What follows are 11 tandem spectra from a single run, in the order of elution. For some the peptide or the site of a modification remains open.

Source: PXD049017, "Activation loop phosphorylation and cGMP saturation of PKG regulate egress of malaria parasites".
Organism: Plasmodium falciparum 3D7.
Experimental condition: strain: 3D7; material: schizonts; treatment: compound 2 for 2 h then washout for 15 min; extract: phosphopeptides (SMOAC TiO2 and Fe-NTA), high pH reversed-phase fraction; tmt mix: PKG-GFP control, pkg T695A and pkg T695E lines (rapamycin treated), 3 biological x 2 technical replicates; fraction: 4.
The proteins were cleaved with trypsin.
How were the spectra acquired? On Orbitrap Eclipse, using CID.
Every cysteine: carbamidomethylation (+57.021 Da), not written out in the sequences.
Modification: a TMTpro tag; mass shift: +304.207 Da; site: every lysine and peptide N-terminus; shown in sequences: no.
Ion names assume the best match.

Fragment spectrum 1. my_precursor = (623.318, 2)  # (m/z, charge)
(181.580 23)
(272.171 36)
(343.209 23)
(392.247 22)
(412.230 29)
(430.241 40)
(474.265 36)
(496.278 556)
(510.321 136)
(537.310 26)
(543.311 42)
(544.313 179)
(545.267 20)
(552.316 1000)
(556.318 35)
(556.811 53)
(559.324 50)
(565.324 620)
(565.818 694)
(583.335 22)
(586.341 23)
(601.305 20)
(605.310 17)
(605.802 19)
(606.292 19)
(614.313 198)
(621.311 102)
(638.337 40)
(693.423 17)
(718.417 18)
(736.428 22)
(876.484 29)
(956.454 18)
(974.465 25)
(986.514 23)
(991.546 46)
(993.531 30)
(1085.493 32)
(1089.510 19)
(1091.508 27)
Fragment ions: y2 272.171; y3 343.209; b1 392.247; y4-H2O 412.230; y4 430.241; y5 586.341; precursor-H2O++ 614.313; b4-H3PO4 718.417; b6-H3PO4 876.484; b6-H2O 956.454; b6 974.465
First choice: STS[Phospho]RSAPR - about even; else ST[Phospho]SRSAPR - less likely; else STSRS[Phospho]APR - less likely
Measured neutral mass: 1244.621 Da

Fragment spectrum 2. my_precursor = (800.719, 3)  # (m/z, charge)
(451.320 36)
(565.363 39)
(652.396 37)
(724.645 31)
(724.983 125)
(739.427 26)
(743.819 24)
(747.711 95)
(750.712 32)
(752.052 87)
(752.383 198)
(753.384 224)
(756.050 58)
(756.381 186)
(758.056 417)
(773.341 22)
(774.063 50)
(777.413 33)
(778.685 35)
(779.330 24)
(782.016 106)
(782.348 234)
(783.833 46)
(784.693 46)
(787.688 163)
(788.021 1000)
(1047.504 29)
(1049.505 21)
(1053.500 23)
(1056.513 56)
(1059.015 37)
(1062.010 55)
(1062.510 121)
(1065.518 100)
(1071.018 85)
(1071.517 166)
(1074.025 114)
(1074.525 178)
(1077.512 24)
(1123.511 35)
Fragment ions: y1 451.320; y2 565.363; y3 652.396; y4 739.427; b5-H3PO4 777.413
First choice: TNTSS[Phospho]RNSSNNNSSNK - less likely; else TNTSSRNSS[Phospho]NNNSSNK - less likely; else TNTSSRNS[Phospho]SNNNSSNK - less likely; else TNTS[Phospho]SRNSSNNNSSNK - less likely
Measured neutral mass: 2399.135 Da

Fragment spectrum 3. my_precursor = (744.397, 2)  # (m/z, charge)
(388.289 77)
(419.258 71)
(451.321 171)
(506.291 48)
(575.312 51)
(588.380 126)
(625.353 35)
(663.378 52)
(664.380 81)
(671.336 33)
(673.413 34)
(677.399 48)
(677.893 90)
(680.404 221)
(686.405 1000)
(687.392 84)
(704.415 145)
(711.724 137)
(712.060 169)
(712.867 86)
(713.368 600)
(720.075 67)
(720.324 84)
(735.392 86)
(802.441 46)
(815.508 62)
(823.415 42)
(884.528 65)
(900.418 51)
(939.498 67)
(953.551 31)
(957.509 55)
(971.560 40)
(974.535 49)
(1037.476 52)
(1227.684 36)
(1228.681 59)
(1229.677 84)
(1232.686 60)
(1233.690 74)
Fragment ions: b1 419.258; y1 451.321; b2 506.291; b3-H3PO4 575.312; y2 588.380; precursor-H2O++ 735.392; b5-H3PO4 802.441; y4 815.508; y5-H3PO4 884.528; b5 900.418; b6-H3PO4 939.498; y6-H3PO4 971.560; b6 1037.476
First choice: NSS[Phospho]NIHK - almost certain
Chemical formula: C48[13C]14H105N14[15N]4O21P
Measured neutral mass: 1486.779 Da
Order taken from the database: N4-I5

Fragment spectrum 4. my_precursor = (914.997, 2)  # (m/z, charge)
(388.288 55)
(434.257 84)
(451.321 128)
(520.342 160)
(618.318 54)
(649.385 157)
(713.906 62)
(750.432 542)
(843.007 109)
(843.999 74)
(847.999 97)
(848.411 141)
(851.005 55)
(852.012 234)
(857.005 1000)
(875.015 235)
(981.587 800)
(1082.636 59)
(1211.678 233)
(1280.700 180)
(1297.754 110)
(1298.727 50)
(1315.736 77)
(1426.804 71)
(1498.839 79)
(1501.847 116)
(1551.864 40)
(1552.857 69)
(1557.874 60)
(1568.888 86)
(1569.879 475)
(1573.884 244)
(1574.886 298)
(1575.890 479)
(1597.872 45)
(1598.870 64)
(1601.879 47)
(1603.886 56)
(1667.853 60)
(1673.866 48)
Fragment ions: b1 434.257; y1 451.321; y2-H3PO4 520.342; y2 618.318; y3-H3PO4 649.385; y4-H3PO4 750.432; y4 848.411; b3 981.587; b4 1082.636; b5 1211.678; b6-H3PO4 1280.700; y6-H3PO4 1297.754
First choice: EKDTES[Phospho]K - almost certain
Chemical formula: C57[13C]21H133N12[15N]6O28P
Measured neutral mass: 1827.979 Da
Order taken from the database: K2-D3

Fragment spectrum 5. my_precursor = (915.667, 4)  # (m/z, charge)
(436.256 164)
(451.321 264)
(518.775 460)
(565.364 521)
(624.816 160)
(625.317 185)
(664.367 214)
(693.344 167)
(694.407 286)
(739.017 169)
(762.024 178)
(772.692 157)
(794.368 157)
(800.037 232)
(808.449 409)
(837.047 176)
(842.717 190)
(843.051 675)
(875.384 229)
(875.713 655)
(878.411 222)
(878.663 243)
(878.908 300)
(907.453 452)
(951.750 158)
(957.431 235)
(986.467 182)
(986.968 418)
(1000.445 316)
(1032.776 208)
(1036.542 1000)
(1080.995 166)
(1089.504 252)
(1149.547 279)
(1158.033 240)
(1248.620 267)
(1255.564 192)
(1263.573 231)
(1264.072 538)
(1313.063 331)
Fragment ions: b1 436.256; y1 451.321; y6++ 518.775; y2 565.364; b3 664.367; b10++ 693.344; y3 694.407; y4 808.449; b20+++ 875.384; y19+++ 875.713; b5 907.453; b15++ 986.467; b15++ 13C 986.968; y6 1036.542; b8 1149.547; b9 1248.620; b20-H3PO4++ 1263.573; b20-H3PO4++ 13C 1264.072
First choice: MVEQDAGNVHSNNRDQNS[Phospho]NEPMNENK - highly likely; else MVEQDAGNVHS[Phospho]NNRDQNSNEPMNENK - less likely
Chemical formula: C131[13C]14H234N43[15N]4O57PS2
Measured neutral mass: 3658.639 Da
Order taken from the database: V2-E3, Q4-D5, A6-G7, S11-D15, Q16-E20, P21-M22

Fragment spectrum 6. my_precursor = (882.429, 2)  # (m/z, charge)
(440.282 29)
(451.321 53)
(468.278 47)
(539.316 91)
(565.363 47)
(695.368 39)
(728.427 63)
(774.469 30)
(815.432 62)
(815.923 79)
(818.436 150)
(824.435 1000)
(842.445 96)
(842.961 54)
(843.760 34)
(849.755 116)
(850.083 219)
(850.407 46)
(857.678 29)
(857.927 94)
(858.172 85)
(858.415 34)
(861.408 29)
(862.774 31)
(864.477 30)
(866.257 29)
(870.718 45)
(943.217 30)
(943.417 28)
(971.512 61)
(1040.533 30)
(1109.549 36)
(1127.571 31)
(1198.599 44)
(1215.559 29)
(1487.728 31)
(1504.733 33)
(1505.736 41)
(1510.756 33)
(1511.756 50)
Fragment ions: a1 440.282; y1 451.321; b1 468.278; b2 539.316; y2 565.363; b4-H3PO4 695.368; y3 728.427; y5 971.512; y6-H3PO4 1040.533; y7-H3PO4 1127.571; y8-H3PO4 1198.599; b8-H3PO4 1215.559
First choice: YASS[Phospho]NEYNK - more likely than not; else YAS[Phospho]SNEYNK - less likely
Measured neutral mass: 1762.843 Da

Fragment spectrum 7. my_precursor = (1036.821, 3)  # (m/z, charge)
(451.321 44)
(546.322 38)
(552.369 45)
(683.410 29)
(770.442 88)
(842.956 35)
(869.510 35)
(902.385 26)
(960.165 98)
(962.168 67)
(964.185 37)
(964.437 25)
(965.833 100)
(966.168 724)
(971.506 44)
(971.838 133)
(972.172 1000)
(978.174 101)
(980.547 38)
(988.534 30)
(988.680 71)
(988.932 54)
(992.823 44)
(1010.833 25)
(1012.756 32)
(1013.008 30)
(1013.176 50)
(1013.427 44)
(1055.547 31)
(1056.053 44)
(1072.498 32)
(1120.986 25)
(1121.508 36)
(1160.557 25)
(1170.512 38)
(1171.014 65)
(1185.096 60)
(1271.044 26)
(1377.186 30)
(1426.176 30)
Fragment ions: y1 451.321; b3-H3PO4 546.322; y2 552.369; y3 683.410; y4 770.442; y5 869.510; b5 902.385; y6-NH3 980.547
First choice: AS[Phospho]TEEVSQERSENS[Phospho]IQVSMTK - less likely; else AS[Phospho]TEEVSQERS[Phospho]ENSIQVSMTK - less likely; else AST[Phospho]EEVSQERSENS[Phospho]IQVSMTK - less likely; else AS[Phospho]TEEVS[Phospho]QERSENSIQVSMTK - less likely
Measured neutral mass: 3107.441 Da

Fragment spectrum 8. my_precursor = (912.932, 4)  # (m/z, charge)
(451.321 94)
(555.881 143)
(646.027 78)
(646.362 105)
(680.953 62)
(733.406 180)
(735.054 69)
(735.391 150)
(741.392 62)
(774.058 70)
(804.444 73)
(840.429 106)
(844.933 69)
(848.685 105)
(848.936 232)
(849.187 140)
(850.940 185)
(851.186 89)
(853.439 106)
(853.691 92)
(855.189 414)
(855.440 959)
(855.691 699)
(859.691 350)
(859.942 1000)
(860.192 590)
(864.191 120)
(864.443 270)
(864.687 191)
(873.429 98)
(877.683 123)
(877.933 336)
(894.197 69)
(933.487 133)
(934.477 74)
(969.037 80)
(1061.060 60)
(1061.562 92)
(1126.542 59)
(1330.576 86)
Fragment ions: y1 451.321; y4++ 555.881; y11+++ 646.027; y11+++ 13C 646.362; y6++ 680.953; b4 733.406; b5 804.444; b6 933.487; b9 1330.576
First choice: ELADAET[Phospho]TDTS[Phospho]DSEDEDHIINKK - less likely; else ELADAET[Phospho]TDTSDS[Phospho]EDEDHIINKK - less likely; else ELADAETT[Phospho]DTS[Phospho]DSEDEDHIINKK - less likely; else ELADAETT[Phospho]DTSDS[Phospho]EDEDHIINKK - less likely
Measured neutral mass: 3647.699 Da

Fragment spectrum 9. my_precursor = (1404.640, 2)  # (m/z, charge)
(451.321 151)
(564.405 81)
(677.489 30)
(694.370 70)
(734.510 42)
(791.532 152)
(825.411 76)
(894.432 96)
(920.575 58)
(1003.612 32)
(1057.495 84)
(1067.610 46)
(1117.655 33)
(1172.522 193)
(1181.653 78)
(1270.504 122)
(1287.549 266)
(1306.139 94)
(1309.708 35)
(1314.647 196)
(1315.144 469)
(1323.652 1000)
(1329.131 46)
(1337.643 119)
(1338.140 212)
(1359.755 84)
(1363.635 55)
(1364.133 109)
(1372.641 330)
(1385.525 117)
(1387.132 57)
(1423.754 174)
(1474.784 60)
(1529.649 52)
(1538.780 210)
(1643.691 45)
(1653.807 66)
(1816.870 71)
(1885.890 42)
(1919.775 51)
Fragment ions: y1 451.321; y2 564.405; y3 677.489; b4 694.370; y4 734.510; y5 791.532; b5 825.411; b6-H3PO4 894.432; y6 920.575; y7-CH4SO 1003.612; b7-H3PO4 1057.495; y7 1067.610; y8-CH4SO 1117.655; b8-H3PO4 1172.522; y8 1181.653; b8 1270.504; b9-H3PO4 1287.549; y9 1309.708; y10-CH4SO 1359.755; precursor-CH4SO++ 1372.641; b9 1385.525; y10 1423.754; y11-CH4SO 1474.784; b11-H3PO4 1529.649; y11 1538.780; b12-H3PO4 1643.691; y12 1653.807; y13 1816.870; y14-H3PO4 1885.890; b14-H3PO4 1919.775
First choice: SSTNMS[Phospho]YDDNQNM[Oxidation]EGGLLK - almost certain
Chemical formula: C100[13C]14H185N26[15N]4O45PS2
Measured neutral mass: 2807.265 Da
Order taken from the database: S1-N4

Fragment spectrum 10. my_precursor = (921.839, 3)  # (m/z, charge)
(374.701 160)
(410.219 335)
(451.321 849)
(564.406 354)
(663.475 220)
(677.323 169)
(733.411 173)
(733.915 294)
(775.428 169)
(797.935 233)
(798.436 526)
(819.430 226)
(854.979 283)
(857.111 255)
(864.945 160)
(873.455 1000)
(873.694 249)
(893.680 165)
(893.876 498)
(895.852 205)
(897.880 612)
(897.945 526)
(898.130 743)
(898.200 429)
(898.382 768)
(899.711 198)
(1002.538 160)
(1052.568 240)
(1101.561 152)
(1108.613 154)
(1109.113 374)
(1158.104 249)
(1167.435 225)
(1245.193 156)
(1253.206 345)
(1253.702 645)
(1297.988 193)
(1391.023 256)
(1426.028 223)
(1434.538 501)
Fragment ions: y1 451.321; y2 564.406; y3 663.475; b7++ 733.411; b7++ 13C 733.915; b4 775.428; b8++ 797.935
First choice: NINEEKEELS[Phospho]PEVIK - highly likely
Chemical formula: C100[13C]21H203N22[15N]6O41P
Measured neutral mass: 2762.495 Da
Order taken from the database: N1-E4, E5-E7, L9-E12

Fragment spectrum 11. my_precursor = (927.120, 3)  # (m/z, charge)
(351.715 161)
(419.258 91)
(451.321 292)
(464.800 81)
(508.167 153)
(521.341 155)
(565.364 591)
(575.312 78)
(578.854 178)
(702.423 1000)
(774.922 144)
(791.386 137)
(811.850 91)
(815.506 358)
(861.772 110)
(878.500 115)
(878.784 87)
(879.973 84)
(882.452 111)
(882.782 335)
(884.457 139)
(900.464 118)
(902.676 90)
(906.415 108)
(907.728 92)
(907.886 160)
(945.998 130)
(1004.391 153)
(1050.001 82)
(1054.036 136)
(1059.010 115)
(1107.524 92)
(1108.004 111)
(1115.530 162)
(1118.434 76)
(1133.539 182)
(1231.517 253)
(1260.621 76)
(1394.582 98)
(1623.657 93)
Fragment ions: y3++ 351.715; b1 419.258; y1 451.321; y5++ 464.800; internal-YNDD 508.167; y6++ 521.341; y2 565.364; b3-H3PO4 575.312; y7++ 578.854; y3 702.423; y10++ 774.922; b5-H3PO4 791.386; y4 815.506; y12-NH3++ 879.973; b6-H3PO4 906.415; y13++ 945.998; b6 1004.391; y15++ 1054.036; b16-H3PO4++ 1059.010; b16++ 1108.004; b7 1118.434; b8-H3PO4 1133.539; b8 1231.517; b9 1394.582; b11 1623.657
First choice: NSS[Phospho]TDDNIYNDDILIHNK - more likely than not; else NS[Phospho]STDDNIYNDDILIHNK - less likely
Measured neutral mass: 2778.338 Da